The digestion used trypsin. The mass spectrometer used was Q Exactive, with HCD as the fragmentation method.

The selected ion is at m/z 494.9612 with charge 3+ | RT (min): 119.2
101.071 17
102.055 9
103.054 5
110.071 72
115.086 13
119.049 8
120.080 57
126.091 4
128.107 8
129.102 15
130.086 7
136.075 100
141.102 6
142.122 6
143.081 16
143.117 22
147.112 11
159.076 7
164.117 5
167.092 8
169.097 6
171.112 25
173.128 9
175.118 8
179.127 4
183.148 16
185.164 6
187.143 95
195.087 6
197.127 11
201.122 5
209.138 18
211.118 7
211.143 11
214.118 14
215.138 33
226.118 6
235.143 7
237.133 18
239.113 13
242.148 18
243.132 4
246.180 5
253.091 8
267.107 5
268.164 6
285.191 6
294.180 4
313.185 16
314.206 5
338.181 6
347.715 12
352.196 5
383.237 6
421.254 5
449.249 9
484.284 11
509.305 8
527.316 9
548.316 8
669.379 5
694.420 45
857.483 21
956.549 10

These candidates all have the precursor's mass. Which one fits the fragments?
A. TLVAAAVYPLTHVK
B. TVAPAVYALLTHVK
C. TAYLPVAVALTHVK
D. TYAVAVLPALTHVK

The answer is A, TLVAAAVYPLTHVK. Number of matched b and y ions: 11 for A, 5 for B, 4 for C and 4 for D.

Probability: 99%
Peak assignments: imm H (110.071), AA-CO internal (115.086), y1-H2O (129.102), y1-NH3 (130.086), imm Y (136.075), AA internal (143.081), VA-CO internal (143.117), y1 (147.112), VA internal (171.112), PL-CO internal (183.148), a2 (187.143), b2-H2O (197.127), HV-CO internal (209.138), TH-CO internal (211.118), PL internal (211.143), AAA internal (214.118), b2 (215.138), HV internal (237.133), TH internal (239.113), VAA internal (242.148), y2 (246.180), VAAA internal (313.185), b3 (314.206), THV internal (338.181), y6^2 (347.715), LTH internal (352.196), y3 (383.237), PLTH internal (449.249), y4 (484.284), b6-H2O (509.305), b6 (527.316), PLTHV internal (548.316), y6 (694.420), y7 (857.483), y8 (956.549)